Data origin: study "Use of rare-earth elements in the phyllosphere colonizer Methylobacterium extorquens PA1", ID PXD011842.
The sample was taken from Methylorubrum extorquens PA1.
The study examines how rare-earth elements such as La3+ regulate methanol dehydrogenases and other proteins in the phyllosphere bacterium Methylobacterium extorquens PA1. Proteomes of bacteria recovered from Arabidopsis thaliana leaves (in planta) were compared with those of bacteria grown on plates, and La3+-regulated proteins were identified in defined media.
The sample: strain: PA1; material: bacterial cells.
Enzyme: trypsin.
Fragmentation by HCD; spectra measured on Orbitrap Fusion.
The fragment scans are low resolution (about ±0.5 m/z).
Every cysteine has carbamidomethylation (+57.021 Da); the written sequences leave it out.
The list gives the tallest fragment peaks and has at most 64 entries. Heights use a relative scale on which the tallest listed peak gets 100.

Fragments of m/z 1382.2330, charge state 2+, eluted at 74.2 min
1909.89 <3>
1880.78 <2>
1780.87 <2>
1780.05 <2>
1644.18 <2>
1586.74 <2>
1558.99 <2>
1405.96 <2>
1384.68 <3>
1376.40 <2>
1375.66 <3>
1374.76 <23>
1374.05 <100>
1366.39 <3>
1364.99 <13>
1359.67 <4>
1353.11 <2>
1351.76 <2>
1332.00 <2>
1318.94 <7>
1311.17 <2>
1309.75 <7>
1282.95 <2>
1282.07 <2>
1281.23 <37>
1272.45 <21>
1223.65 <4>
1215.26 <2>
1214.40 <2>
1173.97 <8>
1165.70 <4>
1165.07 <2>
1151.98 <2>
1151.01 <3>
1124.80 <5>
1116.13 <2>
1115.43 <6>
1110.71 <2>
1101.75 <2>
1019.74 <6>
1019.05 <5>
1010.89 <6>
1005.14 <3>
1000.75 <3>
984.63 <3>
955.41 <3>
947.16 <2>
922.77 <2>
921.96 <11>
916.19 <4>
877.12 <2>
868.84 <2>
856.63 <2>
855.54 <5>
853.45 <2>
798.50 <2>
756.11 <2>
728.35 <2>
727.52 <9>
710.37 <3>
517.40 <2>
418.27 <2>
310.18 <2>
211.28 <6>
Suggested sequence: QLRPAWTFSTGLLNGHEGAPLVVDGK
Confidence: fairly high, 90%
Not ruled out: nothing close
Theoretical neutral mass: 2762.4504 Da
Share of listed intensity explained: 13%
Neutral mass: 2762.451 Da
Ion assignments:
418.27,y4
517.40,y5
727.52,y7
798.50,y8
855.54,y9
984.63,y10
1000.75,b8
1780.05,b16
1019.05,b19^2
1173.97,b22^2
710.37,y7-17
728.35,y7 M+1
856.63,y9 M+1
1780.87,b16 M+1